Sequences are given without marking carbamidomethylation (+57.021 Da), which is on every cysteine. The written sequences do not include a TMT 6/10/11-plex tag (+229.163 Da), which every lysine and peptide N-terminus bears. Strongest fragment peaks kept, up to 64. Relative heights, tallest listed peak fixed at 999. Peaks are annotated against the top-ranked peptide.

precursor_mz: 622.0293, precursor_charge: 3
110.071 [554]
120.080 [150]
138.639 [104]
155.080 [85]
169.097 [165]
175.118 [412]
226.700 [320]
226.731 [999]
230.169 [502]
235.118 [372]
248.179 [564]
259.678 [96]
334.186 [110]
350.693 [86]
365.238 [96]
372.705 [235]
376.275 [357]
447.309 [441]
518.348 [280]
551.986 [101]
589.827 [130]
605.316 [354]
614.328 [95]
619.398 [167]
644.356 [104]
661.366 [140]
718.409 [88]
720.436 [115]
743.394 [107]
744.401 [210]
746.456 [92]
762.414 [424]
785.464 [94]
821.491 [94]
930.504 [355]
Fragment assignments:
376.275 y1 +K
447.309 y2 +A
518.348 y3 +A
259.678 y3++
619.398 y4 +T
720.436 y5 +T
821.491 y6 +T
661.366 b5
762.414 b6 +T
930.504 b8 +PA
744.401 b6-H2O
230.169 cleaved tag
Call: TAGTTTPAITTTAAK
Chance of being right: 0.99
Molecular formula: C75[13C]8H144N18[15N]2O27
Calculated monoisotopic mass: 1863.0719 Da
Share of listed intensity explained: 37%
Backbone bonds with an ion: 9 of 14
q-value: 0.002
Peptide ends: one end was not made by the enzyme

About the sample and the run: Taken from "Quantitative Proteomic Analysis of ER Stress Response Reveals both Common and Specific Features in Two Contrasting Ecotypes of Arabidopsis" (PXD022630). Derived from Arabidopsis thaliana. Experimental condition: material: whole seedlings. Digestion protease: trypsin. Instrument: Q Exactive (fragmentation by HCD).